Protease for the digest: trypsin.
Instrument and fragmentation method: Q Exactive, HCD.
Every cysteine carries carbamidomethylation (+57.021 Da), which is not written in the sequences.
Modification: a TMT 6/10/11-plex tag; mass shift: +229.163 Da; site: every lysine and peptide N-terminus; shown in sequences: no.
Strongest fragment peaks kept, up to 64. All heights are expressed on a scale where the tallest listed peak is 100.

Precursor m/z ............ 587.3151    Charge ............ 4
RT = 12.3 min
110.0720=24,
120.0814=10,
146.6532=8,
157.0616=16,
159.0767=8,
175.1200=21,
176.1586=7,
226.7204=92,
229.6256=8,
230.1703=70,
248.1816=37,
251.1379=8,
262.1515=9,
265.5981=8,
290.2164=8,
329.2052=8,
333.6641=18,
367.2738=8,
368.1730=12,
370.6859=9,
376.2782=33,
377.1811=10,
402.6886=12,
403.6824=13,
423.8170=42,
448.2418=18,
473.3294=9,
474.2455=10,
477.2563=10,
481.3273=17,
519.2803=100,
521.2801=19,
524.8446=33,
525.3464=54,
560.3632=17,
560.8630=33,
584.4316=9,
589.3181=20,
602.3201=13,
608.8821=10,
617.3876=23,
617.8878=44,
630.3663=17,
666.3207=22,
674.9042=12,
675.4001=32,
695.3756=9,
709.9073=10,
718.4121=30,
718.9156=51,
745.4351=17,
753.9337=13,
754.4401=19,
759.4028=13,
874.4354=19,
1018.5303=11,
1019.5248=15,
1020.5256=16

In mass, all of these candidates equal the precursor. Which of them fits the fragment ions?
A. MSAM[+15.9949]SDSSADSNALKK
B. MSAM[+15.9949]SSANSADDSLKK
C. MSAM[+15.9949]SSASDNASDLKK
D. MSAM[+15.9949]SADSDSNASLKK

C = MSAM[+15.9949]SSASDNASDLKK.

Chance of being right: 0.98
Assignments:
y1 +K: 376.2782
y2²⁺ +K: 367.2738
y3²⁺ +L: 423.8170
y4²⁺ +D: 481.3273
y5²⁺ +S: 524.8446
y6²⁺ +A: 560.3632
y7²⁺ +N: 617.3876
y8²⁺ +D: 674.9042
y9²⁺ +S: 718.4121
y10²⁺ +A: 753.9337
b2 +MS: 448.2418
b3 +A: 519.2803
b4 +M[+15.9949]: 666.3207
y7-NH3²⁺: 608.8821
y9-NH3²⁺: 709.9073
y10-NH3²⁺: 745.4351
b4-CH4SO: 602.3201
cleaved tag: 230.1703
y9²⁺ M+1: 718.9156
y10²⁺ M+1: 754.4401